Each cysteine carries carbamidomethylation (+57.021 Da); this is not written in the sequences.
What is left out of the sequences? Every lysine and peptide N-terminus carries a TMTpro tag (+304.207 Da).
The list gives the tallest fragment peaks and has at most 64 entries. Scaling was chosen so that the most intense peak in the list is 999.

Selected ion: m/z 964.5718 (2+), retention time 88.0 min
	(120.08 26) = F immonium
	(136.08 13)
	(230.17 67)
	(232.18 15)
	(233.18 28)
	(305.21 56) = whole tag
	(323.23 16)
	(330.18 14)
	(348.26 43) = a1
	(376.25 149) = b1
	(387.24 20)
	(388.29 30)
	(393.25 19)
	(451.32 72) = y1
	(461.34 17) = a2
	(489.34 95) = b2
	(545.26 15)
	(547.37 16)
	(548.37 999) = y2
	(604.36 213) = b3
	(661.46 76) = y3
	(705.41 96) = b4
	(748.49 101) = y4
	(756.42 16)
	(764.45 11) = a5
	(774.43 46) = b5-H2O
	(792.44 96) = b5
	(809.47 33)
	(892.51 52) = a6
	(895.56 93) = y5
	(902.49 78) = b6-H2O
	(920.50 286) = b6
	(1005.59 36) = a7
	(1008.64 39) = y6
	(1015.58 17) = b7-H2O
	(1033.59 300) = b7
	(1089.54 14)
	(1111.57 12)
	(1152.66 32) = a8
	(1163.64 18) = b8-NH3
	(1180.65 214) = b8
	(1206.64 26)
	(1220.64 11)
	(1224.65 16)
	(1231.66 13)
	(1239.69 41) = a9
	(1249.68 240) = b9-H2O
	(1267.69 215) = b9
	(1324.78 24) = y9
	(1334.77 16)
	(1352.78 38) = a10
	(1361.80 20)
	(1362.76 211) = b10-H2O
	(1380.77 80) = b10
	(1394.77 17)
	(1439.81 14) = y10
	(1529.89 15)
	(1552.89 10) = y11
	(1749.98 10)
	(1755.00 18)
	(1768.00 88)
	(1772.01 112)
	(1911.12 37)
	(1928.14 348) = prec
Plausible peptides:
1. AIDTSQLFSIPK: firm, 99%
Mods: only the fixed ones; Calculated mass: 1927.1276 Da; Error: +0.8 ppm; Intensity explained: 86%; Bond coverage: 11 of 11; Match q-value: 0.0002; Neutral mass: 1927.129 Da; Residues whose order the peaks leave open: none

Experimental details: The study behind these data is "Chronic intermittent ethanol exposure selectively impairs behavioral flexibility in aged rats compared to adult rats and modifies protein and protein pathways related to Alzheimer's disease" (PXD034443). organism=Rattus norvegicus. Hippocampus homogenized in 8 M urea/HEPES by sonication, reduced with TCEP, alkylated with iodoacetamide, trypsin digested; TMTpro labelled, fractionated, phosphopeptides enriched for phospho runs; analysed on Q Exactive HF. Experimental condition: material: hippocampus; time: young adult (8 weeks old at start); tmt mix: ethanol gavage and water gavage rats; fraction: 16. Cleaved with trypsin. MS used: Q Exactive HF.